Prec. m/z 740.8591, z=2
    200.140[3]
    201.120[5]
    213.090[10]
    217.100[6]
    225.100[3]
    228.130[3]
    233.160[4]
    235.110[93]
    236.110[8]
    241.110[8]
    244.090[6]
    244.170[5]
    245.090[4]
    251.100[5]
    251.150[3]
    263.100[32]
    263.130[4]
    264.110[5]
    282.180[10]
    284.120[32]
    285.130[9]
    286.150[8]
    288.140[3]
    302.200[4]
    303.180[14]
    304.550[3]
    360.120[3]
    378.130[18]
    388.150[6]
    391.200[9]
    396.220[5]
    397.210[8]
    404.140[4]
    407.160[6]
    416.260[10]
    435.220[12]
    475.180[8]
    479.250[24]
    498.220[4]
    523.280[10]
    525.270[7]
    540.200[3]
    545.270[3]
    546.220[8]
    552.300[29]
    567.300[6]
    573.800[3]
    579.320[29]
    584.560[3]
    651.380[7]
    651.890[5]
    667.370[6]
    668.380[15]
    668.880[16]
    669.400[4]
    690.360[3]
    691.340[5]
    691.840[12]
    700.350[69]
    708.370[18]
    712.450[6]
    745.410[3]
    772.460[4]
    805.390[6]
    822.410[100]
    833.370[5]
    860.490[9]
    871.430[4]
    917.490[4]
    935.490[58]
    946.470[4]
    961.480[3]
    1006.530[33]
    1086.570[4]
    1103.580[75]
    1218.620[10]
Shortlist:
* DFDPAINEYIQR, almost certain
Mods: none | Monoisotopic mass: 1479.6994 Da | Cleavages seen: 9 of 11 | Source protein: Fructose-1,6-bisphosphatase 1 (Fbp1, P19112) | Residues: 219-230 | Observed mass: 1479.704 Da | Order not shown by the fragments: D1-F2, Q11-R12
Labelled peaks: 303.180 -> y2 | 416.260 -> y3 | 579.320 -> y4 | 708.370 -> y5 | 822.410 -> y6 | 935.490 -> y7 | 1006.530 -> y8 | 1103.580 -> y9 | 552.300 -> y9^2 | 1218.620 -> y10 | 263.100 -> b2 | 378.130 -> b3 | 475.180 -> b4 | 546.220 -> b5 | 286.150 -> y2-NH3 | 690.360 -> y5-H2O | 691.340 -> y5-NH3 | 805.390 -> y6-NH3 | 917.490 -> y7-H2O | 1086.570 -> y9-NH3 | 245.090 -> b2-H2O | 360.120 -> b3-H2O | 235.110 -> a2 | 282.180 -> PAI internal | 397.210 -> DPAI internal | 525.270 -> PAINE internal

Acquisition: Taxonomy: Rattus norvegicus. Protease for the digest: trypsin. Analysis was carried out on Q Exactive HF-X.